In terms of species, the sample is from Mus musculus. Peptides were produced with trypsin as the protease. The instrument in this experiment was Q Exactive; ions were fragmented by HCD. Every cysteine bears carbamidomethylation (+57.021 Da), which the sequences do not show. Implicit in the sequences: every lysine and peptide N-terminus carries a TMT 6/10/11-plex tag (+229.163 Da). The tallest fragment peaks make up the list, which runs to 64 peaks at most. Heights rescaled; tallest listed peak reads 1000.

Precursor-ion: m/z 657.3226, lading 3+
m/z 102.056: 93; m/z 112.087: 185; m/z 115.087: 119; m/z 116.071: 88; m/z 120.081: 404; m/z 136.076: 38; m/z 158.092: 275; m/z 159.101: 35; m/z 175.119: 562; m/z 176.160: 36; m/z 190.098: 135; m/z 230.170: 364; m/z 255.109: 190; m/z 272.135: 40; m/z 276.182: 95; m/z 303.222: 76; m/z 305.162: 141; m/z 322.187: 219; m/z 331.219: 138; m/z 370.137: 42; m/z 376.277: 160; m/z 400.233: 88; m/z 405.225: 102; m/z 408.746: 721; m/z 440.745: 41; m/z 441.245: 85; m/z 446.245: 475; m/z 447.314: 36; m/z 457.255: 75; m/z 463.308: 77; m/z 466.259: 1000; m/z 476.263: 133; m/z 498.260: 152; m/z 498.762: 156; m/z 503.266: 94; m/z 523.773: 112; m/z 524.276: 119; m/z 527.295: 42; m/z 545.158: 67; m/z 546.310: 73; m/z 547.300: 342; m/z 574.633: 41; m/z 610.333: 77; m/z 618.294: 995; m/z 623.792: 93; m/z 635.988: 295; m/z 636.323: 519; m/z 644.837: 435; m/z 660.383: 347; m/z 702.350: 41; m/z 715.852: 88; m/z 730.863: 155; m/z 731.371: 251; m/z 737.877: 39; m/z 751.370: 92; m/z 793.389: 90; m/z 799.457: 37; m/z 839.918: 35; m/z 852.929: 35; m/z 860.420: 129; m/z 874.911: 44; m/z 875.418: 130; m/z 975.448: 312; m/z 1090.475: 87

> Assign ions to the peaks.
{"y_1 +R": 175.119, "y_2 +F": 322.187, "y_7^2": 440.745, "y_8^2 +D": 498.260, "b_1 +T": 331.219, "b_2 +D": 446.245, "b_3 +G": 503.266, "b_4 +D": 618.294, "b_5 +I": 731.371, "b_6 +E": 860.420, "b_7 +D": 975.448, "b_8 +D": 1090.475, "b_9^2 +R": 623.792, "b_11^2 +LA": 715.852, "b_12^2 +A": 751.370, "y_1-NH3": 158.092, "y_2-NH3": 305.162, "y_3-CH4SO": 405.225, "y_4-CH4SO": 476.263, "y_5-CH4SO": 547.300, "y_6-CH4SO": 660.383, "y_7-CH4SO^2": 408.746, "y_8-CH4SO^2": 466.259, "a_1": 303.222, "prec-CH4SO^3": 635.988, "immonium E": 102.056, "immonium R-NH3": 112.087, "immonium F": 120.081, "whole tag": 230.170, "y_8^2 13C": 498.762, "prec-CH4SO^3 13C": 636.323}

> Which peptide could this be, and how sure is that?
{"TDGDIEDDRLAAM[+15.9949]FR": "secure"}